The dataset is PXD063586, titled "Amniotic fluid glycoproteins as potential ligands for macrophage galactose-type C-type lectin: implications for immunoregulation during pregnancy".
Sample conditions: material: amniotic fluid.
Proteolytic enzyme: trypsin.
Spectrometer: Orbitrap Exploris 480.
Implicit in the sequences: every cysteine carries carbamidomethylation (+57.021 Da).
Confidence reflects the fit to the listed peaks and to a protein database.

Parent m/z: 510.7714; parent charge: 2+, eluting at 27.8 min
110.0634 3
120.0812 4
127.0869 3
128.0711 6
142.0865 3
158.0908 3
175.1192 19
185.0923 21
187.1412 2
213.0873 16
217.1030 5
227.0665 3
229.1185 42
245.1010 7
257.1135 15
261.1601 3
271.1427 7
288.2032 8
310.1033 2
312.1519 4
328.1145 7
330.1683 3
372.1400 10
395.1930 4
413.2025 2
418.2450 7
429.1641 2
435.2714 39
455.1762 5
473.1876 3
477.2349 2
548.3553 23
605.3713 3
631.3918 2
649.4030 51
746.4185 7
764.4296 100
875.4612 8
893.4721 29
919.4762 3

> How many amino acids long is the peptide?
Residue count: 8.

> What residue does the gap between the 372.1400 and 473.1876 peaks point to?
The gap equals 101.0476 and corresponds to threonine (T), which has a residue mass of 101.0477.

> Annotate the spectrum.
175.1192 is y1, 288.2032 is y2, 435.2714 is y3, 548.3553 is y4, 649.4030 is y5, 764.4296 is y6, 893.4721 is y7, 128.0711 is b1, 257.1135 is b2, 372.1400 is b3, 473.1876 is b4, 158.0908 is y1-NH3, 418.2450 is y3-NH3, 631.3918 is y5-H2O, 746.4185 is y6-H2O, 875.4612 is y7-H2O, 455.1762 is b4-H2O, 229.1185 is a2, 261.1601 is internal IF, 330.1683 is internal DTI, 477.2349 is internal DTIF, 120.0812 is imm F

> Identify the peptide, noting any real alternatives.
#1 [Delta:H(2)C(2)]-TEDTIFLR - fairly confident, 85%

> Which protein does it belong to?
Alpha-1-acid glycoprotein 2 (ORM2, P19652), residues 74 to 81; it is shared, with other genes numbering 1.

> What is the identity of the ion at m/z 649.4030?
The peak at m/z 649.4030 is assigned to y5, which represents the last 5 residues (TIFLR), charge 1+.